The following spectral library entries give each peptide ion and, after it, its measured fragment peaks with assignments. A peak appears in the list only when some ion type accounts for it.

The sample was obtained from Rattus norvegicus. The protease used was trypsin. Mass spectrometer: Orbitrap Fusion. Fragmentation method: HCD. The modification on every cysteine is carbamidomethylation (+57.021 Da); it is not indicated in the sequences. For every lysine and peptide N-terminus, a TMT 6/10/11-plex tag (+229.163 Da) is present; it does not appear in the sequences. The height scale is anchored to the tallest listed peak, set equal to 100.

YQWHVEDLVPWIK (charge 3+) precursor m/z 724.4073
159.091	9	immonium W
201.123	2	VE-CO internal
209.140	3	HV-CO internal
229.118	2	VE internal
230.170	22	whole tag
237.134	3	HV internal
256.144	12	PW-CO internal
284.139	15	PW internal
344.145	6	VED internal
365.239	4	a1
376.276	42	y1
386.750	3	y4++
393.234	8	b1
422.719	74	b4++
472.253	19	b5++
481.204	7	HVED internal
489.360	44	y2
493.298	3	a2
521.293	33	b2
536.775	23	b6++
585.283	5	b7-H2O++
594.288	100	b7++
650.830	4	b8++
658.413	2	y3-NH3
675.440	23	y3
679.377	13	a3
707.372	41	b3
772.492	62	y4
816.436	6	a4
844.431	19	b4
871.561	2	y5
943.498	4	b5
1072.541	2	b6
1187.568	12	b7
1300.652	2	b8
Reliability: 99%

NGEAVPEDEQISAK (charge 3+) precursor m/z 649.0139
197.128	3	VP internal
199.108	19	PE-CO internal
217.082	6	ED-CO internal
227.066	3	ED-H2O internal
227.102	21	PE internal
230.170	51	whole tag
240.098	5	EQ-H2O internal
245.077	7	ED internal
258.108	2	EQ internal
342.130	35	PED internal
344.213	7	b1
373.136	2	DEQ internal
376.276	39	y1
401.235	4	b2
447.313	29	y2
471.172	12	PEDE internal
502.283	14	a3
513.251	2	b3-NH3
516.335	3	y3-H2O
530.277	69	b3
534.345	70	y3
573.320	22	a4
599.230	6	PEDEQ internal
601.315	100	b4
672.388	26	a5
700.383	61	b5
758.462	2	y5-NH3
775.487	3	y5
926.479	3	b7
1041.505	6	b8
1170.548	2	b9
Reliability: 99%

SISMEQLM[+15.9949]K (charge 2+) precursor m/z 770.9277
230.170	100	whole tag
289.207	5	a1
317.202	17	b1
376.276	16	y1
402.292	5	a2
430.287	8	b2
459.313	6	y2-CH4SO
499.307	3	b3-H2O
517.319	9	b3
572.398	4	y3-CH4SO
620.362	3	a4
648.358	6	b4
738.929	9	precursor-CH4SO++
749.406	5	a5
777.402	10	b5
905.461	9	b6
990.549	2	a7
1018.543	3	b7
Reliability: 99%